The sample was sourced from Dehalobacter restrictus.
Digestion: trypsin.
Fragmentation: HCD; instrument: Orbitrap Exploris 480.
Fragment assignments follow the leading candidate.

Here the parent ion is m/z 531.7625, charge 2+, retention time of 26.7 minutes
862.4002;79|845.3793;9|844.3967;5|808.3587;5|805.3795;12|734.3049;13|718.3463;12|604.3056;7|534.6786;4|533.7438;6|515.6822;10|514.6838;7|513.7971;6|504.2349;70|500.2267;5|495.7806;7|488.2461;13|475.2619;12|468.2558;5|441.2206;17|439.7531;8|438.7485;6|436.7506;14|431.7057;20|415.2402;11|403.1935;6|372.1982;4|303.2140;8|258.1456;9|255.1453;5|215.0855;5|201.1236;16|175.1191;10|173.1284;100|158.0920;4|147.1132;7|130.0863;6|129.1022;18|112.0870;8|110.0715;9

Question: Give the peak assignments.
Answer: 147.11 = y1; 303.21 = y2; 475.26 = y4; 604.31 = y5; 718.35 = y6; 805.38 = y7; 403.19 = y7^2; 862.40 = y8; 431.71 = y8^2; 488.25 = y9^2; 201.12 = b2; 258.15 = b3; 129.10 = y1-H2O; 130.09 = y1-NH3; 844.40 = y8-H2O; 845.38 = y8-NH3; 173.13 = a2; 112.09 = R-NH3 immonium

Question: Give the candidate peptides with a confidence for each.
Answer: SLGSNEGDRK
Certainty: 0.99

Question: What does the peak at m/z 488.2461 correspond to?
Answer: The identity of the m/z 488.2461 peak is y9^2: the last 9 residues (LGSNEGDRK), charge 2+.